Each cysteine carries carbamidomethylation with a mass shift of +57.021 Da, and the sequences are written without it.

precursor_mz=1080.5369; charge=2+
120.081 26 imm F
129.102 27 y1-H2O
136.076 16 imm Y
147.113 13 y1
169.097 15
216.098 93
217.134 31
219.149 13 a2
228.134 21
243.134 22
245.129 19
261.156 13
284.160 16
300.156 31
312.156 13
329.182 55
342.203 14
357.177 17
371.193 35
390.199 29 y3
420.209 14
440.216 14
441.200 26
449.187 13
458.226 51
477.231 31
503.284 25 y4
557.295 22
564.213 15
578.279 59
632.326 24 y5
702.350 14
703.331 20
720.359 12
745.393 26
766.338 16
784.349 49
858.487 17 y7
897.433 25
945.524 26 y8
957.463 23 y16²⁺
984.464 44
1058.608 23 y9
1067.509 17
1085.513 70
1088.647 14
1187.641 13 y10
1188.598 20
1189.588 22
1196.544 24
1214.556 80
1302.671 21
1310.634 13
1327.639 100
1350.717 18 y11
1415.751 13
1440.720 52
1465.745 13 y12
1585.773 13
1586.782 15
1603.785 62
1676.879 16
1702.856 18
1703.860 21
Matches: {"FVPFGM(+15.99)DYELSLLEINEK": "99%"}
Modifications: oxidation on M6; Molecular formula: C100H150N20O31S; Precursor mass error: +4.4 ppm; Matched intensity: 18%; Bonds covered: 11 of 17

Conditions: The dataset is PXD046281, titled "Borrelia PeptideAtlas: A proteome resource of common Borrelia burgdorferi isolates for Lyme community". The sample was sourced from Borreliella burgdorferi. Recorded for this sample: run type: fraction series; strain: B31-5A4; extract: total proteome, high pH reversed-phase fractionation; fraction: fraction 5.